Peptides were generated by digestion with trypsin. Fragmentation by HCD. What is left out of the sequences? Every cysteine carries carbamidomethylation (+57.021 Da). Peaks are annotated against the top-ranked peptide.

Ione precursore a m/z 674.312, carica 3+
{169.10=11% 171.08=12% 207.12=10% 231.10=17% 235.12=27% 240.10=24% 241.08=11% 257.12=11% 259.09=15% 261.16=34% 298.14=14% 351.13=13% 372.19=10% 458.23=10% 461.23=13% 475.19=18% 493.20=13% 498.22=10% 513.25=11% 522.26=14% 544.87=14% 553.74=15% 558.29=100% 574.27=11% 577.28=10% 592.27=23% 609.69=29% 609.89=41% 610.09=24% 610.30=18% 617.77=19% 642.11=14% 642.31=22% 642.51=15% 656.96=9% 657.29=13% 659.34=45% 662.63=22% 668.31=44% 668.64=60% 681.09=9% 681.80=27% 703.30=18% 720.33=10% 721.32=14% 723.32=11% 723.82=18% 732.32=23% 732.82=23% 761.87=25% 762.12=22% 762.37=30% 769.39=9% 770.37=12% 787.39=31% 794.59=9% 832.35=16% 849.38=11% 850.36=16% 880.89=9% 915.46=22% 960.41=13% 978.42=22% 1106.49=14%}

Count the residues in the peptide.
17 residues long.

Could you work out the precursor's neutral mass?
2019.914 Da = 3 × (m/z − 1.00728).

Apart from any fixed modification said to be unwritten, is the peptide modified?
No reportable modification.

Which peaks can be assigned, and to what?
261.16 -> y2 +NK; 461.23 -> y4 +AE; 558.29 -> y5 +P; 659.34 -> y6 +T; 787.39 -> y7 +Q; 915.46 -> y8 +Q; 458.23 -> y8^2+; 522.26 -> y9^2+ +Q; 259.09 -> b2 +EE; 493.20 -> b4 +PH; 592.27 -> b5 +V; 721.32 -> b6 +E; 850.36 -> b7 +E; 978.42 -> b8 +Q; 553.74 -> b9^2+ +Q; 617.77 -> b10^2+ +Q; 681.80 -> b11^2+ +Q; 732.32 -> b12^2+ +T; 880.89 -> b15^2+ +PAE; 372.19 -> y3-18; 642.31 -> y6-17; 769.39 -> y7-18; 770.37 -> y7-17; 513.25 -> y9-18^2+; 577.28 -> y10-18^2+; 241.08 -> b2-18; 475.19 -> b4-18; 574.27 -> b5-18; 703.30 -> b6-18; 832.35 -> b7-18; 960.41 -> b8-18; 723.32 -> b12-18^2+; 231.10 -> a2; 668.31 -> p-18^3+; 668.64 -> p-17^3+; 169.10 -> int(PA); 207.12 -> int(PH-28); 235.12 -> int(PH); 257.12 -> int(QQ); 298.14 -> int(PAE); 720.33 -> int(PHVEEQ); 723.82 -> b12-18^2+ isotope; 732.82 -> b12^2+ isotope

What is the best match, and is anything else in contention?
EEPHVEEQQQQTPAENK (0.99)

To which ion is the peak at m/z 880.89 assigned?
mz=880.89; ion=b15^2+; description=the first 15 residues (EEPHVEEQQQQTPAE), charge 2+